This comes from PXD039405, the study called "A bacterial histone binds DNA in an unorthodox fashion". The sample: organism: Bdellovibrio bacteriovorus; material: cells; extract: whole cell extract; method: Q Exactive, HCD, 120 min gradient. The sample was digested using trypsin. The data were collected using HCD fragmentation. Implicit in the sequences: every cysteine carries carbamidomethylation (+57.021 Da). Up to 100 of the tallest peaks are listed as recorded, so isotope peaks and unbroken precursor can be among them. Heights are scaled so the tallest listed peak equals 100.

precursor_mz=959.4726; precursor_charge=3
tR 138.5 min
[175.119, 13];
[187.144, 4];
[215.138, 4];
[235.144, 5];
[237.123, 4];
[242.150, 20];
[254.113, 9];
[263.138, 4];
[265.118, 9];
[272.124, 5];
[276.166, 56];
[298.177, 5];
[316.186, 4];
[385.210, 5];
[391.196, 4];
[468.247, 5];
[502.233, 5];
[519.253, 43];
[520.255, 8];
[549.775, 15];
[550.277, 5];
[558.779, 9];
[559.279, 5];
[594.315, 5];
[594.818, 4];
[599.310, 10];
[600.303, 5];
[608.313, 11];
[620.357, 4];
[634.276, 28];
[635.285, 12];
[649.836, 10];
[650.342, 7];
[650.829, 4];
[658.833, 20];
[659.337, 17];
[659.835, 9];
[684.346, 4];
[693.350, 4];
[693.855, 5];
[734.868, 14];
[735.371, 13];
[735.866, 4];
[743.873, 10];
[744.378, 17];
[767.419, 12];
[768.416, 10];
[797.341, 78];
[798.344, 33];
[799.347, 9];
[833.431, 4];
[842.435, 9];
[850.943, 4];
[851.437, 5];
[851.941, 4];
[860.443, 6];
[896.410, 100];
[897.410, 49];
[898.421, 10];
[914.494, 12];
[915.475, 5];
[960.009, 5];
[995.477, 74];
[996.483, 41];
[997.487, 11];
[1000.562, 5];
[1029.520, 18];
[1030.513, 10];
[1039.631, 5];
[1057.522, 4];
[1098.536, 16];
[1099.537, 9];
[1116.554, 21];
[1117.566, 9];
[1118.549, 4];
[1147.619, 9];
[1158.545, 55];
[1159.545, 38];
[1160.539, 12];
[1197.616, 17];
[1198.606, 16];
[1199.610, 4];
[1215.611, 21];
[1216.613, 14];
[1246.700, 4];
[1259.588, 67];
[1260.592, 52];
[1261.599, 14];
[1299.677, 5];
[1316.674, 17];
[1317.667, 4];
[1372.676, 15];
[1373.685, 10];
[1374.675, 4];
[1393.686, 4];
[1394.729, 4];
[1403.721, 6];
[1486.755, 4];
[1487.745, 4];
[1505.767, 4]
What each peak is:
175.119 y1
187.144 internal TL-CO
215.138 internal TL
235.144 internal YV-CO
237.123 internal TY-CO
242.150 b2
263.138 internal YV
265.118 internal TY
276.166 y2
298.177 internal TLT-H2O
316.186 internal TLT
391.196 y3
502.233 y4-NH3
519.253 y4
520.255 y4 M+1
549.775 b9-H2O^2
550.277 b9-H2O^2 M+1
558.779 b9^2
559.279 b9^2 M+1
599.310 b10-H2O^2
608.313 b10^2
620.357 b5
634.276 y5
635.285 y5 M+1
649.836 b11-H2O^2
650.342 b11-H2O^2 M+1
658.833 b11^2
659.337 b11^2 M+1
659.835 b11^2 M+2
693.350 b12-H2O^2
693.855 b12-H2O^2 M+1
743.873 b13-H2O^2
744.378 b13-H2O^2 M+1
767.419 b6
768.416 b6 M+1
797.341 y6
798.344 y6 M+1
799.347 y6 M+2
850.943 b15-H2O^2
851.437 b15-H2O^2 M+1
851.941 b15-H2O^2 M+2
896.410 y7
897.410 y7 M+1
898.421 y7 M+2
914.494 b7
995.477 y8
996.483 y8 M+1
997.487 y8 M+2
1029.520 b8
1098.536 b9-H2O
1099.537 b9-H2O M+1
1116.554 b9
1117.566 b9 M+1
1158.545 y9
1159.545 y9 M+1
1160.539 y9 M+2
1197.616 b10-H2O
1215.611 b10
1216.613 b10 M+1
1259.588 y10
1260.592 y10 M+1
1261.599 y10 M+2
1316.674 b11
1317.667 b11 M+1
1372.676 y11
1373.685 y11 M+1
1403.721 b12
1486.755 b13-H2O
Proposed sequence: LQIQHFFDSVTSTLTYVVYDQDTR (high)
Formula: C130H194N32O42
Precursor error: -2.4 ppm
Explained intensity: 87%
Taxon: Bdellovibrio bacteriovorus
Residues the ladder does not order: L1-Q2, I3-H5